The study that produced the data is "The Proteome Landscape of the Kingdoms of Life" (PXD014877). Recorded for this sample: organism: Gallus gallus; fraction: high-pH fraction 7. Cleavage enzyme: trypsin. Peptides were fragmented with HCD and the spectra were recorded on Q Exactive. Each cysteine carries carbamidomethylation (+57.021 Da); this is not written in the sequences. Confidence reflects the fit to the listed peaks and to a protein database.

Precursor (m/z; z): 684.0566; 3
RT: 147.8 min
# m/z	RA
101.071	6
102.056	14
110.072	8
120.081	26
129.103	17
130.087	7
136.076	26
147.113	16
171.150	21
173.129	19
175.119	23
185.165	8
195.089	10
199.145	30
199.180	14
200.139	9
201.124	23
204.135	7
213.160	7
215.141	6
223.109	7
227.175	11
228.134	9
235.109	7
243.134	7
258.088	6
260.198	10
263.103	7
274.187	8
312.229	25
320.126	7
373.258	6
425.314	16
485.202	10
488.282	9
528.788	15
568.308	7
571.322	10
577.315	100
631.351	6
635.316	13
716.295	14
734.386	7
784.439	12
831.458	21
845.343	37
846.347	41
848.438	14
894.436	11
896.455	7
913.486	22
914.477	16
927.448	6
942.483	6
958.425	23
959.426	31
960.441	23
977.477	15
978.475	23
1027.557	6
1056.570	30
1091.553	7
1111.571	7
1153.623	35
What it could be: {"VVIIINSSAPPQSLQNELK": "99%"}
Mods: none
Calculated mass: 2049.1470 Da
Precursor error: +0.5 ppm
From protein: Nuclear RNA export factor 1 (NXF1, A0A8V0X1Y3)
Observed mass: 2049.148 Da
Residues whose order the peaks leave open: I5-A9, P11-Q12, S13-E17
Matched peaks: 101.071 (imm Q), 102.056 (imm E), 129.103 (y1-H2O), 130.087 (y1-NH3), 147.113 (y1), 171.150 (a2), 199.145 (b2), 260.198 (y2), 312.229 (b3), 425.314 (b4), 528.788 (y9++), 568.308 (y10-H2O++), 577.315 (y10++), 831.458 (y7), 942.483 (y8-NH3), 1056.570 (y9), 1153.623 (y10)
Looks chimeric with: GHYTEGAELIENVM(+15.99)DVVR, charge 3, m/z 683.33; its peaks: 175.119 (y1), 195.089 (b2), 274.187 (y2), 373.258 (y3), 488.282 (y4), 635.316 (y5), 734.386 (y6), 845.343 (b8), 958.425 (b9), 977.477 (y8)